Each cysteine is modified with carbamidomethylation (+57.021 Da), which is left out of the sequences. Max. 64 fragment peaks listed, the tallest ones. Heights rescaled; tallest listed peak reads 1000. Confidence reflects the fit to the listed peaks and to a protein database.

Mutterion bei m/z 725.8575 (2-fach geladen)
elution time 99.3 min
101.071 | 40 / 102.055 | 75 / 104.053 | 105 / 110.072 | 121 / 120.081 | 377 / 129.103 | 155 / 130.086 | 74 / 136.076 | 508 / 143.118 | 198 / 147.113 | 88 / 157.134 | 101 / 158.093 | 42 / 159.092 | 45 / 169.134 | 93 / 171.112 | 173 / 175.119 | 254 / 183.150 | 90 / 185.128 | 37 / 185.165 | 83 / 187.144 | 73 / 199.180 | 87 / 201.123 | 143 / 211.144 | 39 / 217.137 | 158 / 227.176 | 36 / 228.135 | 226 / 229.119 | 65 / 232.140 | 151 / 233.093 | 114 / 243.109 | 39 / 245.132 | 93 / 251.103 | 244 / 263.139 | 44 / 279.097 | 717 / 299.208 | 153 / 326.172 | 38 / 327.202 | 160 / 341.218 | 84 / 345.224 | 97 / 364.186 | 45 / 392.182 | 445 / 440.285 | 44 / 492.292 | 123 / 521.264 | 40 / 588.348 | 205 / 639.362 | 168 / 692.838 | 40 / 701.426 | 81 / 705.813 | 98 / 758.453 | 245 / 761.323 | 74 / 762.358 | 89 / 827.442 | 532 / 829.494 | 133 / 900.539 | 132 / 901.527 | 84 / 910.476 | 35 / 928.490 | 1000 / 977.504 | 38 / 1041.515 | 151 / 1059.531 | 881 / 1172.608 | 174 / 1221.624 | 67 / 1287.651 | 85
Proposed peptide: YDIMTTSFFLGR - very high, 99%
Mods: none | Theoretical neutral mass: 1449.6962 Da | Backbone bonds with an ion: 10 of 11
Explained peaks: 928.490 [y(8)], 1059.531 [y(9)], 279.097 [b(2)], 827.442 [y(7)], 136.076 [imm(Y)], 392.182 [b(3)], 120.081 [imm(F)], 175.119 [y(1)], 251.103 [a(2)], 143.118 [int LG-CO], 1172.608 [y(10)], 171.112 [int LG], 639.362 [y(5)], 217.137 [int IM-CO], 232.140 [y(2)], 1041.515 [y(9)-H2O], 201.123 [int DI-CO], 492.292 [y(4)], 233.093 [int MT], 104.053 [imm(M)], 345.224 [y(3)], 245.132 [int IM], 1287.651 [y(11)], 229.119 [int DI], 364.186 [a(3)], 158.093 [y(1)-NH3], 521.264 [y(9)-H2O²⁺], 910.476 [y(8)-H2O]

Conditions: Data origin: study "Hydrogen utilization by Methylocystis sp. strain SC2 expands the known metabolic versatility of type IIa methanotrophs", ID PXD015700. Sample species: Methylocystis hydrogenophila. Peptides were produced with trypsin as the protease. Spectrometer: Q Exactive.